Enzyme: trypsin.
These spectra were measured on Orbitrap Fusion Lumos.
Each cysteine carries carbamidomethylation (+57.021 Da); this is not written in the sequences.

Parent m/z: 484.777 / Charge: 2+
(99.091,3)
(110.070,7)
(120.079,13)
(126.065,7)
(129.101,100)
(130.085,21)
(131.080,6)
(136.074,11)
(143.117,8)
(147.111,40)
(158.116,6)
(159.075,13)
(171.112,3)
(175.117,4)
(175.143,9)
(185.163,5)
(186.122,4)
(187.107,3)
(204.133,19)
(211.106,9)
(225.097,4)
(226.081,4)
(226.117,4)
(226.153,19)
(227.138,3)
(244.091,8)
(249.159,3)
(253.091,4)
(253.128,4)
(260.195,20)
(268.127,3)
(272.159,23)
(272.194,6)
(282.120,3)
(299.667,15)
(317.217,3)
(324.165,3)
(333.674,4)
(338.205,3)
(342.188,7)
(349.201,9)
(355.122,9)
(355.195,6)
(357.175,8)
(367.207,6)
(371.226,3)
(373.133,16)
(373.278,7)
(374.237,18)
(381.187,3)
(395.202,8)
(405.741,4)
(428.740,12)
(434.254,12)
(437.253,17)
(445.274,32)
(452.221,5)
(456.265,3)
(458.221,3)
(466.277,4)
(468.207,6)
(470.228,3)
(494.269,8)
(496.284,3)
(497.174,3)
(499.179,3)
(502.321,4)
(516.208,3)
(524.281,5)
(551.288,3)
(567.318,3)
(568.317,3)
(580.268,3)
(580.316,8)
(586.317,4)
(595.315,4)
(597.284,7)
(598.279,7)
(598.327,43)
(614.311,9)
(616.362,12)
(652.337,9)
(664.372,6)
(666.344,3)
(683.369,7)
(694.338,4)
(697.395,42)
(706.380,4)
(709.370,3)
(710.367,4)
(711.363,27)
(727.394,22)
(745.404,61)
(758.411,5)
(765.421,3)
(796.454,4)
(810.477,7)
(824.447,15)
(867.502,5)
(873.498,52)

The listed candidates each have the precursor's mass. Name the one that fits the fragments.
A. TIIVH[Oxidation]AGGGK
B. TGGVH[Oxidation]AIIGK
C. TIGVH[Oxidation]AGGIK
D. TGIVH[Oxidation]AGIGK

It's D: TGIVH[Oxidation]AGIGK.

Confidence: highly likely
Peak annotations: y1 = 147.111; y2 = 204.133; y3 = 317.217; y4 = 374.237; y5 = 445.274; y6 = 598.327; y6²⁺ = 299.667; y7 = 697.395; y7²⁺ = 349.201; y8 = 810.477; y8²⁺ = 405.741; y9 = 867.502; y9²⁺ = 434.254; b2 = 159.075; b3 = 272.159; b4 = 371.226; b5 = 524.281; b6 = 595.315; b7 = 652.337; b8 = 765.421; y1-H2O = 129.101; y1-NH3 = 130.085; y2-H2O = 186.122; y2-NH3 = 187.107; a2 = 131.080; a5 = 496.284; a6 = 567.318; int H[Oxidation]AG = 282.120; int VH[Oxidation]A = 324.165; int VH[Oxidation]AG = 381.187; int H[Oxidation]AGI = 395.202; imm H = 110.070